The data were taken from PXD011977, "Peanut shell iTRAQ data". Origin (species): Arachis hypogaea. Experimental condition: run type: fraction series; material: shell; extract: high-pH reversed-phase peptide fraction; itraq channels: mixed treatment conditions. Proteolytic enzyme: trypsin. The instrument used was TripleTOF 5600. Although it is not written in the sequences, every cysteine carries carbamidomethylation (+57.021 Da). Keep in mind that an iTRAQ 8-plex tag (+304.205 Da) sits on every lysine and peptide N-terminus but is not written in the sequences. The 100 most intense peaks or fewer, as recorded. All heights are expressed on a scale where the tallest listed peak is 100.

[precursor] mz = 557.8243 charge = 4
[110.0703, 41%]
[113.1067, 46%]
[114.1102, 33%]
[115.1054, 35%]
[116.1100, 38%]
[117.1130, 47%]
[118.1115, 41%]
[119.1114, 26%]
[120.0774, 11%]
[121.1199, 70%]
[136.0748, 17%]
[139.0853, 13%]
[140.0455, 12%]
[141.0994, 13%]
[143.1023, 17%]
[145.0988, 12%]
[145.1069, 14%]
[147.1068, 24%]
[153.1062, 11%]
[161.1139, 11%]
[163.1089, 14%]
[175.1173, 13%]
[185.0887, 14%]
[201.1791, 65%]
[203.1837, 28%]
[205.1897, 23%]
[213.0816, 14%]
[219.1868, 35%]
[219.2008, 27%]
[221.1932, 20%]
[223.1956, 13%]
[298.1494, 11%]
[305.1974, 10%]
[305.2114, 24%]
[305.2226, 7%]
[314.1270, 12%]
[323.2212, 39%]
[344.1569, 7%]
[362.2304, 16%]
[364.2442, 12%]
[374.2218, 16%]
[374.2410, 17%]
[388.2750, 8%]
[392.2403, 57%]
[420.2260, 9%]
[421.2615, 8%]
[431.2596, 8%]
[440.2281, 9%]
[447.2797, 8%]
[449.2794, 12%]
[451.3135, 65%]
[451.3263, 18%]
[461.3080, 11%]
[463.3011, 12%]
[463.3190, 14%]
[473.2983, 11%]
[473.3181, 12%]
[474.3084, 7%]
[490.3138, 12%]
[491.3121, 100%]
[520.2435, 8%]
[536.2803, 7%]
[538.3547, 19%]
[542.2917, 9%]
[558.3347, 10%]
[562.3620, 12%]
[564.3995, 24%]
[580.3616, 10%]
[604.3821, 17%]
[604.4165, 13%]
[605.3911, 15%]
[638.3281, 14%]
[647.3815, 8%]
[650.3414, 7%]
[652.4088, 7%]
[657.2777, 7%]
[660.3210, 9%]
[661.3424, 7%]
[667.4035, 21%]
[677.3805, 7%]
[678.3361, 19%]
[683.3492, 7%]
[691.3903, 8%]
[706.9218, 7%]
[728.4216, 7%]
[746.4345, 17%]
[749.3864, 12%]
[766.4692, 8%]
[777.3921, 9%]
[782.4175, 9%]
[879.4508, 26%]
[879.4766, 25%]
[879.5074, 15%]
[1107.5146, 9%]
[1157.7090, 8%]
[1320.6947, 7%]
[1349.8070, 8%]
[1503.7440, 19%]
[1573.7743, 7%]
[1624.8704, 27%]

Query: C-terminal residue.
That is lysine (K).

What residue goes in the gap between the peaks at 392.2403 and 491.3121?
Observed difference: 99.0718. Matching residue: valine (V). Residue mass: 99.0684.

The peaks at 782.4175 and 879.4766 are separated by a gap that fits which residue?
The gap is 97.0591, which matches proline (P), residue mass 97.0528.

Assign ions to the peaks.
y1 +K = 451.3135, y2 +S = 538.3547, y3 +E = 667.4035, y4 +D = 782.4175, y5 +P = 879.4766, y7^2+ +TK = 706.9218, y9 +PD = 1624.8704, b1 +S = 392.2403, b2 +V = 491.3121, b7 = 1349.8070, y6-H2O^2+ = 647.3815, b2-H2O = 473.2983, a1 = 364.2442, a2 = 463.3190, PDTK internal = 746.4345, cleaved tag = 305.2114, tag reporter = 113.1067, tag reporter = 114.1102, tag reporter = 115.1054, tag reporter = 116.1100, tag reporter = 117.1130, tag reporter = 118.1115, tag reporter = 119.1114, tag reporter = 121.1199

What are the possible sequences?
SVIPDTKPDESK (very strong)

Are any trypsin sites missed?
No site was missed.

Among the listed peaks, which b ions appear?
b1, b2 and b7.